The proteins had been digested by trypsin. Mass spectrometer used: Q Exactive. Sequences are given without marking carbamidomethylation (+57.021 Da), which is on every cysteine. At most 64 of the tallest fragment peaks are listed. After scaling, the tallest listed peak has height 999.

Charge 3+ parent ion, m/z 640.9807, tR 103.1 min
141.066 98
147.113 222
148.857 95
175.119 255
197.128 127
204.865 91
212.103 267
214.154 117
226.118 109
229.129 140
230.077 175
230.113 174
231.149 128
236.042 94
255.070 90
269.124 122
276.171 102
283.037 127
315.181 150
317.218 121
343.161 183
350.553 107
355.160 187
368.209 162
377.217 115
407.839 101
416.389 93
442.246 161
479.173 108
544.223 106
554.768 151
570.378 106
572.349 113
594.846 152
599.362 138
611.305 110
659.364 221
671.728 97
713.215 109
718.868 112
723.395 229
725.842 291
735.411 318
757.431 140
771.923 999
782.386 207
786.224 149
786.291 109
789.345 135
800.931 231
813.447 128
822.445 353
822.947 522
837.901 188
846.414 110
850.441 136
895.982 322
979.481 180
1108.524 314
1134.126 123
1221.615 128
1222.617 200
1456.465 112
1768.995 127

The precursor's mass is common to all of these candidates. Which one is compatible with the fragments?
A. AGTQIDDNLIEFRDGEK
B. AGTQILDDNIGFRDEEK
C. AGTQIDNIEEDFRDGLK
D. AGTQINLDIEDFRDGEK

Which one? C, AGTQIDNIEEDFRDGLK.

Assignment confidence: secure
Fragment matches:
- y1, 147.11
- b3-H2O, 212.10
- b3, 230.11
- y3, 317.22
- internal IDN, 343.16
- y6++, 368.21
- y9++, 554.77
- y10++, 611.31
- y12++, 725.84
- y6, 735.41
- y13++, 782.39
- y14-NH3++, 837.90
- y14++, 846.41
- y7, 850.44
- y8, 979.48
- y9, 1108.52
- y10, 1221.62